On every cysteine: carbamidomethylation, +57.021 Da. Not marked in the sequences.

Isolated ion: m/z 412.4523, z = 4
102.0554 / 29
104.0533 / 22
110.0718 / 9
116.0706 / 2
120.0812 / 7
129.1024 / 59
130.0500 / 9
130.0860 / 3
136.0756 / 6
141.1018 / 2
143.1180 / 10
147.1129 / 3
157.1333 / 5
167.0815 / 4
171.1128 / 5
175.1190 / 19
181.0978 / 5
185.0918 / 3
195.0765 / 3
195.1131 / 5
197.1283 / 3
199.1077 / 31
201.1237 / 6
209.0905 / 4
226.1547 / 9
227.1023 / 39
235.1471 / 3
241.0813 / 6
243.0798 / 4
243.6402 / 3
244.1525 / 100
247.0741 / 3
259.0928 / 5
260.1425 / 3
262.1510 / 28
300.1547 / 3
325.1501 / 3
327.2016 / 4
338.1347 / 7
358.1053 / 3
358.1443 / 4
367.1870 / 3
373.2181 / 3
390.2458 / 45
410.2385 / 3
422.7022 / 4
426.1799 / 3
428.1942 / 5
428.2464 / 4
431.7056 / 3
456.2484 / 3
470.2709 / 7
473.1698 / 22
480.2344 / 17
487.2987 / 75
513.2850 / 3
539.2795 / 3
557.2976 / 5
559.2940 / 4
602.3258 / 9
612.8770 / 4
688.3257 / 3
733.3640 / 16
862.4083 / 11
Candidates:
- MKGLEEPEMDPKSR [almost certain]
Theoretical neutral mass: 1645.7804 Da; Error: -0.2 ppm; Cleavages seen: 10 of 13; Organism: Homo sapiens; Stretches of unproven order: M1-K2, G3-E5
Explained peaks: {"175.1190": "y(1)", "262.1510": "y(2)", "390.2458": "y(3)", "487.2987": "y(4)", "244.1525": "y(4)++", "602.3258": "y(5)", "733.3640": "y(6)", "367.1870": "y(6)++", "862.4083": "y(7)", "431.7056": "y(7)++", "480.2344": "y(8)++", "260.1425": "b(2)", "559.2940": "b(5)", "373.2181": "y(3)-NH3", "470.2709": "y(4)-NH3", "235.1471": "y(4)-H2O++", "422.7022": "y(7)-H2O++", "143.1180": "internal GL-CO", "171.1128": "internal GL", "199.1077": "internal EP-CO", "209.0905": "internal EP-H2O", "226.1547": "internal PK", "227.1023": "internal EP", "241.0813": "internal EE-H2O", "247.0741": "internal MD", "259.0928": "internal EE", "300.1547": "internal GLE", "358.1443": "internal PEM", "473.1698": "internal PEMD", "102.0554": "immonium E", "104.0533": "immonium M"}

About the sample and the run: Species sampled: Homo sapiens. Recorded for this sample: material: peripheral blood mononuclear cells; treatment: untreated control; extract: nuclear proteins; method: Q Exactive LC-MS/MS. Digestion enzyme: trypsin. Ions fragmented via HCD.